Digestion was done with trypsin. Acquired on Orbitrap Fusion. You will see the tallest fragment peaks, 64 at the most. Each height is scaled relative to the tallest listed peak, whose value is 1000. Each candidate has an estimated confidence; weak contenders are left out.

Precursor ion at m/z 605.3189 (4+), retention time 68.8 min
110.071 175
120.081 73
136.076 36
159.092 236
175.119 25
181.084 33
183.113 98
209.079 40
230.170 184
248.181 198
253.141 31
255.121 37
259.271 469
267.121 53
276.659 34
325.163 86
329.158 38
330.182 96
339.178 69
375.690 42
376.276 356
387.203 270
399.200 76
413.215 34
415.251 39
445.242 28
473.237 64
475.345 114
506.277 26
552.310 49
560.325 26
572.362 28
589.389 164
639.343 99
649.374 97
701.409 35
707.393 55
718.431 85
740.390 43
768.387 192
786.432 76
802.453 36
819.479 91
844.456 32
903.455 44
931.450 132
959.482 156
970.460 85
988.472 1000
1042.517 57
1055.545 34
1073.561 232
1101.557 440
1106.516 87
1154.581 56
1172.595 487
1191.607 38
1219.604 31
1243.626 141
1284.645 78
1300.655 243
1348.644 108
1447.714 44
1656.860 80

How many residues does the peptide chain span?
The peptide has 18 residues.

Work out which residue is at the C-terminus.
K (lysine).

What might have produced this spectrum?
[+229.1629]-ANHSEYGLAAGLWTENVK[+229.1629] (90%)

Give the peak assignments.
110.071 is imm(H); 136.076 is imm(Y); 159.092 is imm(W); 230.170 is cleaved tag; 276.659 is b3(2+); 375.690 is b5-H2O(2+); 376.276 is y1; 415.251 is b2; 475.345 is y2; 552.310 is b3; 572.362 is y3-NH3; 589.389 is y3; 639.343 is b4; 701.409 is y4-NH3; 718.431 is y4; 740.390 is a5; 768.387 is b5; 802.453 is y5-NH3; 819.479 is y5; 903.455 is a6; 931.450 is b6; 970.460 is b7-H2O; 988.472 is b7; 1073.561 is a8; 1101.557 is b8; 1154.581 is b9-H2O; 1172.595 is b9; 1243.626 is b10; 1300.655 is b11

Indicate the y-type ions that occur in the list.
y1, y2, y3, y4 and y5.